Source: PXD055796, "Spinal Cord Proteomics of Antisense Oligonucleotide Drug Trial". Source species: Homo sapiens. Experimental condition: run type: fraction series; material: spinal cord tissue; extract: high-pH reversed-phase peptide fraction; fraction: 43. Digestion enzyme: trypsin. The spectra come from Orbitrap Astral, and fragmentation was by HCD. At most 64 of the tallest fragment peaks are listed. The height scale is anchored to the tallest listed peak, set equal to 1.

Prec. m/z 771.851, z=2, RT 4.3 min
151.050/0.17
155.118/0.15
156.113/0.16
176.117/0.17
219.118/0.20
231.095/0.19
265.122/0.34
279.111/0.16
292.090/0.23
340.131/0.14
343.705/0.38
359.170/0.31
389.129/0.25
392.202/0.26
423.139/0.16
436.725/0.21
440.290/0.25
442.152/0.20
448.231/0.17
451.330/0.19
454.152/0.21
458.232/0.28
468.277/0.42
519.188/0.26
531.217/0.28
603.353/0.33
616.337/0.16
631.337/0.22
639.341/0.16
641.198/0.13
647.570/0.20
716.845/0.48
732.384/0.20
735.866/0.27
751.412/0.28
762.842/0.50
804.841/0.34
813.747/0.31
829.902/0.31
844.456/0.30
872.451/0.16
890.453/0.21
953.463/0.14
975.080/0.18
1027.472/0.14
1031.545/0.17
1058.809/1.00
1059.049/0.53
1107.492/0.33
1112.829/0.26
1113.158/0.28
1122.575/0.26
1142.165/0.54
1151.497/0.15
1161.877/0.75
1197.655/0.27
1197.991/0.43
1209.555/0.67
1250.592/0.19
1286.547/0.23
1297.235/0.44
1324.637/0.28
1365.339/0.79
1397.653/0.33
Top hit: [TMTpro]-YYTSASGDEM[Oxidation]V
Chance of being right: 0.55
Observed mass: 1541.687 Da
Peak assignments:
265.122  y2+
468.277  b1+
631.337  b2+
732.384  b3+
762.842  p-H2O++
872.451  b5-H2O+
890.453  b5+